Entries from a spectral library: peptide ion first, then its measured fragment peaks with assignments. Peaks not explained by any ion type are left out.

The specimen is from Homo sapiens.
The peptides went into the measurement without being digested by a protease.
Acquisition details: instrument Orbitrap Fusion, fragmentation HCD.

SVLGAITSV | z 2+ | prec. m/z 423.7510
74.06 / 8 (imm(T)); 86.10 / 56 (imm(L/I)); 118.09 / 49 (y1)
143.12 / 3 (int LG-28); 157.13 / 3 (int AI-28); 159.11 / 100 (a2)
161.09 / 5 (int TS-28); 171.08 / 3 (int TS-18); 171.11 / 18 (int LG)
185.13 / 3 (int AI); 187.11 / 49 (b2); 189.09 / 11 (int TS)
197.13 / 7 (int IT-18); 205.12 / 52 (y2); 215.14 / 6 (int IT)
242.15 / 19 (int LGA); 282.18 / 3 (b3-18); 288.16 / 3 (y3-18)
300.19 / 6 (b3); 306.17 / 14 (y3); 339.20 / 9 (b4-18)
343.20 / 7 (int GAIT); 355.23 / 4 (int LGAI); 357.21 / 4 (b4)
400.26 / 5 (a5); 410.24 / 15 (b5-18); 419.25 / 6 (y4)
428.25 / 15 (b5); 523.32 / 5 (b6-18); 529.30 / 3 (y6-18)
541.34 / 7 (b6); 547.31 / 3 (y6); 624.37 / 15 (b7-18)
642.38 / 11 (b7); 660.39 / 19 (y7); 711.40 / 10 (b8-18)
729.42 / 4 (b8)
Probability correct: 99%

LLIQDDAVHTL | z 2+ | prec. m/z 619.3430
86.10 / 100 (imm(L/I)); 101.07 / 5 (imm(Q)); 110.07 / 37 (imm(H))
199.18 / 94 (a2); 227.18 / 78 (b2); 233.15 / 9 (y2)
237.13 / 7 (int VH); 239.11 / 18 (int HT); 242.15 / 15 (int IQ)
244.09 / 6 (int QD); 302.10 / 9 (int DDA); 340.26 / 13 (b3)
352.20 / 33 (y3-18); 359.12 / 5 (int QDD); 370.21 / 39 (y3)
430.16 / 8 (int QDDA); 440.71 / 6 (y8-18^2); 451.27 / 4 (y4-18)
468.32 / 6 (b4); 469.28 / 6 (y4); 506.26 / 36 (y9^2)
540.31 / 7 (y5); 553.80 / 8 (b10^2); 583.35 / 4 (b5)
610.34 / 13 (precursor-18^2); 655.34 / 8 (y6); 752.36 / 7 (y7-18)
770.37 / 38 (y7); 868.48 / 7 (b8); 880.42 / 20 (y8-18)
881.40 / 32 (y8-17); 898.43 / 48 (y8); 993.50 / 12 (y9-18)
1005.53 / 4 (b9); 1011.51 / 50 (y9); 1124.59 / 6 (y10)
Probability correct: 99%

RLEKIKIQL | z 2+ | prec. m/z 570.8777
84.04 / 22 (imm(E-18)); 84.08 / 63 (imm(K-17)); 86.10 / 100 (imm(L/I))
101.07 / 9 (imm(Q)); 112.09 / 7 (imm(R-17)); 132.10 / 12 (y1)
242.15 / 76 (y2-18); 243.14 / 47 (y2-17); 253.17 / 8 (b2-17)
260.16 / 19 (y2); 311.71 / 10 (b5-18^2); 382.21 / 11 (b3-17)
384.76 / 11 (b6^2); 399.24 / 31 (b3); 432.30 / 44 (b7-18^2)
441.30 / 26 (b7^2); 496.82 / 28 (b8-17^2); 501.34 / 8 (y4)
505.33 / 64 (b8^2); 510.31 / 25 (b4-17); 527.33 / 32 (b4)
561.88 / 8 (precursor-18^2); 562.37 / 30 (precursor-17^2); 612.42 / 30 (a5)
622.41 / 9 (b5-18); 640.42 / 35 (b5); 725.50 / 8 (y6-17)
768.51 / 64 (b6); 853.61 / 34 (a7); 863.59 / 12 (b7-18)
881.60 / 47 (b7)
Probability correct: 99%

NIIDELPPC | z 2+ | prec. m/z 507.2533
86.10 / 100 (imm(L/I)); 87.06 / 3 (a1); 122.03 / 5 (y1)
199.18 / 8 (int II-28); 200.14 / 28 (a2); 201.12 / 10 (int ID-28)
211.14 / 3 (int LP); 219.08 / 38 (y2); 227.18 / 4 (int II)
228.13 / 15 (b2); 229.12 / 5 (int ID); 243.13 / 4 (int EL)
245.08 / 4 (int DE); 316.13 / 65 (y3); 341.22 / 5 (b3)
358.16 / 5 (int IDE); 585.29 / 10 (b5); 670.38 / 3 (a6)
698.37 / 16 (b6); 786.37 / 4 (y7); 795.42 / 7 (b7)
Probability correct: 99%

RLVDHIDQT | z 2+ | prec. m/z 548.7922
84.04 / 8 (imm(Q-17)); 86.10 / 49 (imm(L/I)); 88.04 / 3 (imm(D))
101.07 / 8 (imm(Q)); 110.07 / 44 (imm(H)); 112.09 / 2 (imm(R-17))
120.07 / 5 (y1); 229.12 / 3 (int ID); 230.11 / 12 (y2-18)
231.10 / 10 (y2-17); 242.20 / 2 (a2); 244.09 / 12 (int DQ)
248.12 / 6 (y2); 253.09 / 3 (int DH); 253.17 / 4 (b2-17)
270.19 / 2 (b2); 311.18 / 28 (b5^2); 341.27 / 4 (a3)
345.14 / 5 (y3-18); 346.12 / 5 (y3-17); 363.15 / 4 (y3)
366.18 / 2 (int DHI); 367.72 / 4 (b6^2); 369.26 / 8 (b3)
416.23 / 3 (b7-18^2); 425.23 / 57 (b7^2); 467.26 / 13 (b4-17)
480.26 / 2 (b8-18^2); 484.29 / 100 (b4); 489.26 / 27 (b8^2)
539.79 / 12 (precursor-18^2); 540.28 / 13 (precursor-17^2); 593.35 / 7 (a5)
603.34 / 6 (b5-18); 604.32 / 5 (b5-17); 621.35 / 67 (b5)
706.44 / 14 (a6); 734.43 / 20 (b6); 849.46 / 29 (b7)
Probability correct: 99%